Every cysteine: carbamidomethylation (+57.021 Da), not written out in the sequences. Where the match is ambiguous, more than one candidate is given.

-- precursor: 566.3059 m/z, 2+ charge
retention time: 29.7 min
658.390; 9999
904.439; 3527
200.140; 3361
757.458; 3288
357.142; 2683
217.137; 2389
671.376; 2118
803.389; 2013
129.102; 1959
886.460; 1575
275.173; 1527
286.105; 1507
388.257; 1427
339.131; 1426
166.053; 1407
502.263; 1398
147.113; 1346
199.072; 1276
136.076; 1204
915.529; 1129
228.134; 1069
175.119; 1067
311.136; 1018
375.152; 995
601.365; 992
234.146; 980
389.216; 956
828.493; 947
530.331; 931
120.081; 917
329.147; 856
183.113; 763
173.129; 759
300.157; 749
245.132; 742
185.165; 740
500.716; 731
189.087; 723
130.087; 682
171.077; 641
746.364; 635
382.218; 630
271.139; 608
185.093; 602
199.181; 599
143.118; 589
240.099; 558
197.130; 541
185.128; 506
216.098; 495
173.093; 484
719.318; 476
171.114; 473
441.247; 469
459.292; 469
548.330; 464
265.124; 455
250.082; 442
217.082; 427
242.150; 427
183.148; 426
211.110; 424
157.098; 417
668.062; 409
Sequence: ESSAVGAAALGAK
Confidence: 99%
Share of listed intensity explained: 52% | Cleavages seen: 10 of 12 | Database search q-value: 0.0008 | Order taken from the database: E1-S2, G11-A12
Ion assignments: 147.113 is y1 | 275.173 is y3 | 388.257 is y4 | 459.292 is y5 | 530.331 is y6 | 601.365 is y7 | 658.390 is y8 | 757.458 is y9 | 828.493 is y10 | 915.529 is y11 | 217.082 is b2 | 375.152 is b4 | 129.102 is y1-H2O | 130.087 is y1-NH3 | 200.140 is y2-H2O | 199.072 is b2-H2O | 286.105 is b3-H2O | 357.142 is b4-H2O | 189.087 is a2 | 143.118 is int AV-CO | 157.098 is int VG | 171.114 is int AV | 185.128 is int AL | 228.134 is int AVG | 242.150 is int ALG | 271.139 is int GAAA

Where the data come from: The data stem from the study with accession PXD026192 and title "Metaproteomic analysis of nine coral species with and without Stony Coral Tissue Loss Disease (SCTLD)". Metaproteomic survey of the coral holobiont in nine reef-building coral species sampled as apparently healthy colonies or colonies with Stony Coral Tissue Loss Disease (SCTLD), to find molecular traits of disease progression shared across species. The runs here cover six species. Experimental condition: organism: Colpophyllia natans; material: coral nubbin (tissue with skeleton). The sample was digested using trypsin. Data were collected on Orbitrap Fusion Lumos.